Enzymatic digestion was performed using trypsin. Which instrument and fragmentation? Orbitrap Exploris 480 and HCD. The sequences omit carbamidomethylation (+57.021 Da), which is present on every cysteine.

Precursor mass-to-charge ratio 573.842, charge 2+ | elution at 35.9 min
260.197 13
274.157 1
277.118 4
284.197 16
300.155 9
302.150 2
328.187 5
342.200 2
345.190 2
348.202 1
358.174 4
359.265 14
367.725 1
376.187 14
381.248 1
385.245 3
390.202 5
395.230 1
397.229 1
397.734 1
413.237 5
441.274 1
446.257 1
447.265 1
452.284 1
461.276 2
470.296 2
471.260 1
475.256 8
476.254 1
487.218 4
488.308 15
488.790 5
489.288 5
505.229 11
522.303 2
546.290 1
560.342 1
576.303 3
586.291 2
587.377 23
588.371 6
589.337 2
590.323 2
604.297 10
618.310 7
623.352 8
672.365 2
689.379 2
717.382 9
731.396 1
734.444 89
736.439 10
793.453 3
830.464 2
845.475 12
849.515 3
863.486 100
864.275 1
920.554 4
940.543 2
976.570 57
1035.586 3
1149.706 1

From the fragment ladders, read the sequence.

A neutral mass of 1145.669 Da follows from the precursor at m/z 573.842 with charge 2+.

Start at 19.018 (water plus a proton) and follow the y series from the C-terminus:
y2 260.197: +241.179 = tentatively K + L/I, order unknown
y3 359.265: +99.068 = V
y4 488.308: +129.043 = E
y5 587.377: +99.069 = V
y6 734.444: +147.067 = F
y7 863.486: +129.042 = E
y8 976.570: +113.084 = L/I
MH+ exceeds the last y ion by 170.11, corresponding to tentatively A + V, or G + L/I, order unknown

For the b series, read from the N-terminus and start from a proton (1.007):
b ion 284.197: +283.190 = an unassigned stretch
b ion 413.237: +129.040 = E

Partial sequence: [170.11]LEFVEV[241.179]. I and L are not distinguished.

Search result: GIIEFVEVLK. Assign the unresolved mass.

The gap of 170.11 is GI, calculated 170.106.
The gap of 241.179 is LK, calculated 241.179.
Whole peptide: calculated 1145.670 Da, measured 1145.669.

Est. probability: 99%
Identified fragments: 863.486 y7+ | 734.444 y6+ | 976.570 y8+ | 587.377 y5+ | 284.197 b3+ | 488.308 y4+ | 359.265 y3+ | 376.187 int(EFV) | 260.197 y2+ | 845.475 y7-H2O+ | 505.229 int(EFVE) | 475.256 int(FVEV) | 328.187 int(VEV) | 390.202 int(IEF) | 489.288 y8++ M+1 | 413.237 b4+ | 488.790 y8++ | 358.174 int(EFV-H2O) | 277.118 int(EF) | 385.245 a4+ | 470.296 y4-H2O+ | 342.200 int(EVL) | 441.274 int(VEVL) | 367.725 y6++ | 395.230 b4-H2O+